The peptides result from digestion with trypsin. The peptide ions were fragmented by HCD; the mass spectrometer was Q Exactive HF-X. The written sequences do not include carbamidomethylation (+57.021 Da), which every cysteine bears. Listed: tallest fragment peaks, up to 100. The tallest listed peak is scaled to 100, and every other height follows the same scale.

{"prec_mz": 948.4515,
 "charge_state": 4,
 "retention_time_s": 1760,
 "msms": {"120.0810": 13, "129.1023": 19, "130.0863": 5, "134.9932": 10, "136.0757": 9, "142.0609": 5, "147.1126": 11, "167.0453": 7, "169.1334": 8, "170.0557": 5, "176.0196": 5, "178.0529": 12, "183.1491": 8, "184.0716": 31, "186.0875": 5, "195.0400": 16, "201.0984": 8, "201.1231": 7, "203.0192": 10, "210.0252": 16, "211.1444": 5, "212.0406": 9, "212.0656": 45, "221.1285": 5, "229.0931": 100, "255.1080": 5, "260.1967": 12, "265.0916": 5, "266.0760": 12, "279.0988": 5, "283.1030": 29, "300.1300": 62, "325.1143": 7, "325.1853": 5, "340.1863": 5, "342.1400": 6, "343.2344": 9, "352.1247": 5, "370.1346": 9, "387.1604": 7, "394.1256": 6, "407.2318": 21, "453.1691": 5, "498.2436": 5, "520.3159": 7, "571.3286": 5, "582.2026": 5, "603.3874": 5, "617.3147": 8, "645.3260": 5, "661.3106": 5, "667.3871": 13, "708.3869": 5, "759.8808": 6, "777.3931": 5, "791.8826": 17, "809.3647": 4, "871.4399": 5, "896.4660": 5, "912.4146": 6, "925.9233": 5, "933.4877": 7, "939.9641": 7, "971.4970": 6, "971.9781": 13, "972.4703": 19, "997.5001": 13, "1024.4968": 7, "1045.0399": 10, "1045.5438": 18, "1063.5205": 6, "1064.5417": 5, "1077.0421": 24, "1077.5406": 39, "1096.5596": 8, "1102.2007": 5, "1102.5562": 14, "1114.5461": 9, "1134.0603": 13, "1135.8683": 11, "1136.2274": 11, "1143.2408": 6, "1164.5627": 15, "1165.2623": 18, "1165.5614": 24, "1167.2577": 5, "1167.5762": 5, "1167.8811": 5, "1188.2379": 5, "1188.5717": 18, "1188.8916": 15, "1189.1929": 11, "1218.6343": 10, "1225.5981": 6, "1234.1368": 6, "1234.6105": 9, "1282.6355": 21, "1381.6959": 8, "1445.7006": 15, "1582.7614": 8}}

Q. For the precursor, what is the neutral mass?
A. It is 3789.777 Da, since (m/z − 1.00728) × 4 gives that value.

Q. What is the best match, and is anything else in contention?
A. {"NNASTDYDLSDKSINPLGGFVHYGEVTNDFIM[+15.9949]LK": 0.99}

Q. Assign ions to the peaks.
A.
- 120.0810: immonium F
- 129.1023: y1-H2O
- 130.0863: y1-NH3
- 136.0757: immonium Y
- 147.1126: y1
- 183.1491: internal PL-CO
- 186.0875: internal NA
- 201.0984: a2
- 201.1231: internal LS
- 211.1444: internal PL
- 212.0656: b2-NH3
- 229.0931: b2
- 260.1967: y2
- 279.0988: internal DY
- 283.1030: b3-NH3
- 300.1300: b3
- 325.1853: internal INP
- 343.2344: y3-CH4SO
- 370.1346: b4-NH3
- 387.1604: b4
- 394.1256: internal DYD
- 407.2318: y3
- 520.3159: y4
- 603.3874: y5-CH4SO
- 667.3871: y5
- 759.8808: y13-CH4SO++
- 791.8826: y13++
- 896.4660: y7
- 971.9781: y17++
- 997.5001: y8
- 1045.0399: y19-CH4SO++
- 1045.5438: y19-CH4SO++ 13C
- 1063.5205: y28+++
- 1077.0421: y19++
- 1077.5406: y19++ 13C
- 1096.5596: y9
- 1134.0603: y20++
- 1164.5627: y31+++
- 1188.2379: y32+++
- 1188.5717: y32+++ 13C
- 1218.6343: y11-CH4SO
- 1225.5981: y10
- 1234.1368: y22++
- 1282.6355: y11
- 1381.6959: y12-CH4SO
- 1445.7006: y12
- 1582.7614: y13

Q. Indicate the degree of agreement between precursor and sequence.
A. The computed m/z is 948.4531; the error is therefore -1.7 ppm.